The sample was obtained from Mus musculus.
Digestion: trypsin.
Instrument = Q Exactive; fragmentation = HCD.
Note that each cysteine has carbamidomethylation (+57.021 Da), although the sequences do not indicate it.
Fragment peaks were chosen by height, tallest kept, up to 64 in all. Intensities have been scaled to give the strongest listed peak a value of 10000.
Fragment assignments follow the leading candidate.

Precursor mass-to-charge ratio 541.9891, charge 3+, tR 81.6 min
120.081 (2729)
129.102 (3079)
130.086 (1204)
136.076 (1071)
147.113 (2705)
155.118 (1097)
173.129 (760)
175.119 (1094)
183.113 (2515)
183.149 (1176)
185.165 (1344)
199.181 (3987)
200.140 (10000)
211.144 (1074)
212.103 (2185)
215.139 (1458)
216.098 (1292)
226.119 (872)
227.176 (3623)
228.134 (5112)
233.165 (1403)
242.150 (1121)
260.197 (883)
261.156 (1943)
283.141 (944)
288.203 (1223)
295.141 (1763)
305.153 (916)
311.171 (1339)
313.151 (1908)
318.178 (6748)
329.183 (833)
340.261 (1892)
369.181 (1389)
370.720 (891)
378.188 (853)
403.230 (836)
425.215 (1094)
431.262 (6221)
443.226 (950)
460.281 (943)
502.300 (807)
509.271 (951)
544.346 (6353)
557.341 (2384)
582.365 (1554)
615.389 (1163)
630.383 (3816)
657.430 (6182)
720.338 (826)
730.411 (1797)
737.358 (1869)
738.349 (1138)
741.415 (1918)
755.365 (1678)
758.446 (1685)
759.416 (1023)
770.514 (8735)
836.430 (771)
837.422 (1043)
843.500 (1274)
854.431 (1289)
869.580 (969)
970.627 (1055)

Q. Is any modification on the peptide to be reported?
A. No, there is none to report.

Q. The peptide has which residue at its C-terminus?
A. That is lysine (K).

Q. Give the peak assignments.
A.
y(1): 147.11
y(2): 261.16
y(3): 318.18
y(4): 431.26
y(5): 544.35
y(6): 657.43
y(7): 770.51
y(8): 869.58
y(9): 970.63
b(2): 228.13
b(3): 329.18
b(4): 443.23
b(7): 755.37
b(8): 854.43
y(1)-H2O: 129.10
y(1)-NH3: 130.09
y(11)-H2O^2: 582.37
b(3)-H2O: 311.17
b(4)-H2O: 425.22
b(7)-H2O: 737.36
b(7)-NH3: 738.35
b(8)-H2O: 836.43
a(2): 200.14
II-CO internal: 199.18
NP internal: 212.10
LT internal: 215.14
TN internal: 216.10
II internal: 227.18
TNP-H2O internal: 295.14
TNP internal: 313.15
IIL internal: 340.26

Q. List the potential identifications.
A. NLTNPNTVIILIGNK (confidence 0.99)

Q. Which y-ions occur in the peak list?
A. y1, y2, y3, y4, y5, y6, y7, y8 and y9.

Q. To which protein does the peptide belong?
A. Ras-related protein Rab-14 (Rab14, Q91V41), residues 111 to 125.